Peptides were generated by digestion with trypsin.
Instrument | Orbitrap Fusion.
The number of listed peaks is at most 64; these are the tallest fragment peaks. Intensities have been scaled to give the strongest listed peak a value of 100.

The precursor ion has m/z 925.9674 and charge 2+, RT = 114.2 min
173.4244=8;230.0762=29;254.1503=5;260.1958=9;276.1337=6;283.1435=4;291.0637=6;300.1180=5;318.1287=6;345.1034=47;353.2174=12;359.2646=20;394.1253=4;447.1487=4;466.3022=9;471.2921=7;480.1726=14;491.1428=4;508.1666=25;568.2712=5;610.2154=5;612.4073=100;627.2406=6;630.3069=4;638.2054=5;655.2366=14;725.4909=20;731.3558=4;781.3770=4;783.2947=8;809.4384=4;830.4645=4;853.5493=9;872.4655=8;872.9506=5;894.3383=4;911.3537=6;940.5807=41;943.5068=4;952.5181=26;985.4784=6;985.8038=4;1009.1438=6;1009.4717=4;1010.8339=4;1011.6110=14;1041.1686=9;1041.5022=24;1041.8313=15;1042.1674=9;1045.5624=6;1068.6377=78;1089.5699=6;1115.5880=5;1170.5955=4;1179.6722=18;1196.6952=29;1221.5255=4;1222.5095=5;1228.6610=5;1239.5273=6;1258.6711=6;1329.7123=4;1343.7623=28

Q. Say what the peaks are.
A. 260.1958 y2; 359.2646 y3; 612.4073 y6; 725.4909 y7; 853.5493 y8; 940.5807 y9; 1011.6110 y10; 1068.6377 y11; 1196.6952 y12; 1343.7623 y13; 230.0762 b2; 345.1034 b3; 508.1666 b4; 655.2366 b5; 783.2947 b6; 911.3537 b8; 1239.5273 b11; 1179.6722 y12-NH3; 491.1428 b4-NH3; 638.2054 b5-NH3; 1221.5255 b11-H2O; 1222.5095 b11-NH3; 480.1726 a4; 627.2406 a5; 254.1503 internal PGV; 276.1337 internal FQ; 353.2174 internal PGVV; 394.1253 internal DDY; 466.3022 internal PGVVI

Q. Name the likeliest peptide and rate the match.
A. NDDYFQGASQLPGVVIK, probability 99%
Likely also present: YLFVAGGVGSAPVYPQVK (2+, m/z 926.50): 471.2921 y4; 1045.5624 y10; 1258.6711 y13; 1329.7123 y14